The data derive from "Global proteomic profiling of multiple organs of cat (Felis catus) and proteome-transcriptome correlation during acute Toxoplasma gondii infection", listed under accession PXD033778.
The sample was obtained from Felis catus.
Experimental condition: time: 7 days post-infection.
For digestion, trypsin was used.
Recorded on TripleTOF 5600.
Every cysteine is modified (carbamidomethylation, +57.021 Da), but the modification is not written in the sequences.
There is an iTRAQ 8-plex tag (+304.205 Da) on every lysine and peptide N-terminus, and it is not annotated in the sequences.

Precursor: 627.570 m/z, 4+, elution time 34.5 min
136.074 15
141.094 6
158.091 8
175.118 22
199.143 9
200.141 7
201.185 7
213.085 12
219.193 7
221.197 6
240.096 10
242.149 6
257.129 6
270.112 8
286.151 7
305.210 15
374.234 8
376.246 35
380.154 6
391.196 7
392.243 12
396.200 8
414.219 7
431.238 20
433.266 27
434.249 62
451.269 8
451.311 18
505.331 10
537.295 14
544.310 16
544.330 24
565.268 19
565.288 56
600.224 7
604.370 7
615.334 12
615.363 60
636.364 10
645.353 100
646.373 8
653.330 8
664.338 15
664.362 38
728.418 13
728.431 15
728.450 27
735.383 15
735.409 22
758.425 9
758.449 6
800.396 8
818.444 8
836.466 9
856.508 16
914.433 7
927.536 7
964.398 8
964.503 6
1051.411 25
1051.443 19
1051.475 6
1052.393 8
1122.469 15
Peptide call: EMVATQQQMNDAQLALQQR [confident, 99%]
Modifications: only the fixed ones
Molecular formula: C96[13C]7H175N32[15N]O35S2
Calculated monoisotopic mass: 2506.2575 Da
Share of listed intensity explained: 40%
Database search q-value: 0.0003
Protein's organism: Felis catus
Neutral mass: 2506.251 Da
Assignments: 158.091 -> y1-NH3; 175.118 -> y1; 286.151 -> y2-NH3; 431.238 -> y3; 434.249 -> b1; 537.295 -> a2; 544.330 -> y4; 565.288 -> b2; 615.363 -> y5; 636.364 -> a3; 664.362 -> b3; 728.450 -> y6; 735.409 -> b4; 818.444 -> b5-H2O; 856.508 -> y7; 927.536 -> y8; 964.503 -> b6